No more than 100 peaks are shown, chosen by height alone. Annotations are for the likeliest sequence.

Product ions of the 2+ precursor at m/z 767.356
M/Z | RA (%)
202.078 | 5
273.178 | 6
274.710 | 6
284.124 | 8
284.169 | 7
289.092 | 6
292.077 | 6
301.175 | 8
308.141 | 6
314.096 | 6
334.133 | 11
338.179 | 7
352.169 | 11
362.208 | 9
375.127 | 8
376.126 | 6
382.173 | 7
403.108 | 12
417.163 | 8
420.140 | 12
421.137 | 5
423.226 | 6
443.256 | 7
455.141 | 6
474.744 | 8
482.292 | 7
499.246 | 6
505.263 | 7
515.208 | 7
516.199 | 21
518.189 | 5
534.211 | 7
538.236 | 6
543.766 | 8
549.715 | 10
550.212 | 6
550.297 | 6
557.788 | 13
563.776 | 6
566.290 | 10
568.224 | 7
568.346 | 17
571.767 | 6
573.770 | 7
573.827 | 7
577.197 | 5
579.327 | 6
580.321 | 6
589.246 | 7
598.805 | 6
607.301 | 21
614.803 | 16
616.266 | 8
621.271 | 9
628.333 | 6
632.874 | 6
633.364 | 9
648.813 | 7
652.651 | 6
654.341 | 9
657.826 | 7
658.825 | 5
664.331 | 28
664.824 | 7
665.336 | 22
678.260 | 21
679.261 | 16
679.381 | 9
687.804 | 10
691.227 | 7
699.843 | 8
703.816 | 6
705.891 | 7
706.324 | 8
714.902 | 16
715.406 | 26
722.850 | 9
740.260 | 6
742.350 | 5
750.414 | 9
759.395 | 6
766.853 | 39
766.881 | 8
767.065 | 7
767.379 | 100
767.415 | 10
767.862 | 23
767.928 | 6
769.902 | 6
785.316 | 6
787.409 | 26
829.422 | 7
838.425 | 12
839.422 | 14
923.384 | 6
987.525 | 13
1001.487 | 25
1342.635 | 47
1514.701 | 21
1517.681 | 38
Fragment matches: 1001.487: y(8), 678.260: b(5)-H2O, 516.199: b(4)-NH3, 614.803: y(10)-NH3²⁺, 679.261: b(5)-H2O M+1, 557.788: y(9)²⁺, 420.140: b(3), 403.108: b(3)-NH3, 838.425: y(7), 338.179: y(2), 515.208: b(4)-H2O, 289.092: b(2), 579.327: y(4)
Best match: QC(+57.02)MIYAGMIQYR
Assignment confidence: near certain
Modified residues: carbamidomethylation on C2 | Elemental formula: C66H104N18O18S3 | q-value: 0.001 | Source protein: Nucleoporin NIC96 (NIC96, P34077) | Protein positions: 812-823 | Organism: Saccharomyces cerevisiae

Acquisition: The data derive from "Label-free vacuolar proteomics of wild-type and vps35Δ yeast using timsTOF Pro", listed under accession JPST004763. organism=Saccharomyces cerevisiae. The sample: strain: BY4741; material: isolated vacuoles; genotype: vps35 deletion; time: stationary phase. The digest was prepared with trypsin. Analysis was carried out on timsTOF Pro.